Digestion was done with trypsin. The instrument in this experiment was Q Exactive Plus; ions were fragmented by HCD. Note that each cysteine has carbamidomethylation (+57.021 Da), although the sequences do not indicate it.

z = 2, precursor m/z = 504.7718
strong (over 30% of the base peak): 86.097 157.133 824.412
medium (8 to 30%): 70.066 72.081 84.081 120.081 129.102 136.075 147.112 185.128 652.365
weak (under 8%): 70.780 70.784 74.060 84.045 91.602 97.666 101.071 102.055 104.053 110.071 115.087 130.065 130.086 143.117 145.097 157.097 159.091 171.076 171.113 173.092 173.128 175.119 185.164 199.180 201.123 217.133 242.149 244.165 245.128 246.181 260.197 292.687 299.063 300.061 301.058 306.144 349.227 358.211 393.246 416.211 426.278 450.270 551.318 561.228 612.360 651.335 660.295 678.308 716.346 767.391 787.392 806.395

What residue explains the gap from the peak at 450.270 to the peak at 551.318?
The two peaks differ by 101.048; this matches threonine (T), residue mass 101.048.

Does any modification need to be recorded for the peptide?
No, none to report.

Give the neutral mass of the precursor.
Neutral mass: 1007.529 Da; formula: (m/z − 1.00728) × 2.

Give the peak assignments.
y1 +K = 147.112 | y2 +V = 246.181 | y3 +F = 393.246 | y4 +G = 450.270 | y5 +T = 551.318 | y6 +T = 652.365 | y7 +D = 767.391 | y8 +G = 824.412 | b2 +AL = 185.128 | b3 +G = 242.149 | y1-H2O = 129.102 | y1-NH3 = 130.086 | y8-H2O = 806.395 | a2 = 157.133 | int. LG-CO = 143.117 | int. LG = 171.113 | int. TGF = 306.144 | imm(V) = 72.081 | imm(T) = 74.060 | imm(K-NH3) = 84.081 | imm(L/I) = 86.097 | imm(F) = 120.081

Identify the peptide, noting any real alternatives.
ALGDTTGFVK
Confidence: 99%
Alternatives: none

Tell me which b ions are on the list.
b2 and b3.